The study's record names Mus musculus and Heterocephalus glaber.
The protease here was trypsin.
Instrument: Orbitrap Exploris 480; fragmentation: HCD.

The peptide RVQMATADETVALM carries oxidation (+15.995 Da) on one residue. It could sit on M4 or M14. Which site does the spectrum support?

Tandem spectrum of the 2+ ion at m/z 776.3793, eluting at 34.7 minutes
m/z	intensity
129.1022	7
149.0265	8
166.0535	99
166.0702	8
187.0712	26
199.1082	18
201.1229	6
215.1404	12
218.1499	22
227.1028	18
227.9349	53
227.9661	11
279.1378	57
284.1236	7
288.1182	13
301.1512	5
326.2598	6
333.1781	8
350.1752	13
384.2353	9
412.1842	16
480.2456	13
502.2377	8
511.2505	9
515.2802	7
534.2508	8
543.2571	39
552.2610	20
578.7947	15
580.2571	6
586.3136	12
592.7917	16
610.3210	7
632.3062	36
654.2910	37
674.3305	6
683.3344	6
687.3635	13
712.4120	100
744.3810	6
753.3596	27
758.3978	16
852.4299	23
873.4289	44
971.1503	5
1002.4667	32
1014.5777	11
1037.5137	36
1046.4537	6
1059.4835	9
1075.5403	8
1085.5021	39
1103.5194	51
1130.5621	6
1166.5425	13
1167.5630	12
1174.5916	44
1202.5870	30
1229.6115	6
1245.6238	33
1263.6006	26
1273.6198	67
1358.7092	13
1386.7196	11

The location is M14: RVQMATADETVALM(ox). The signal assigned to y1 at 166.0535, y2 at 279.1378 and b12 at 1273.6198 is compatible with M14 and not with M4.

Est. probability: 0.99
Fragment assignments:
| m/z | ion |
|---|---|
| 166.0535 | y1 |
| 279.1378 | y2 |
| 350.1752 | y3 |
| 384.2353 | b3 |
| 515.2802 | b4 |
| 586.3136 | b5 |
| 687.3635 | b6 |
| 758.3978 | b7 |
| 873.4289 | b8 |
| 1002.4667 | b9 |
| 1103.5194 | b10 |
| 552.2610 | b10^2+ |
| 1202.5870 | b11 |
| 1273.6198 | b12 |
| 1386.7196 | b13 |
| 215.1404 | y2-CH4SO |
| 1085.5021 | b10-H2O |
| 543.2571 | b10-H2O^2+ |
| 592.7917 | b11-H2O^2+ |
| 1174.5916 | a11 |
| 1245.6238 | a12 |
| 1358.7092 | a13 |
| 744.3810 | prec-CH4SO^2+ |
| 187.0712 | internal AD |
| 201.1229 | internal TV |
| 288.1182 | internal TAD |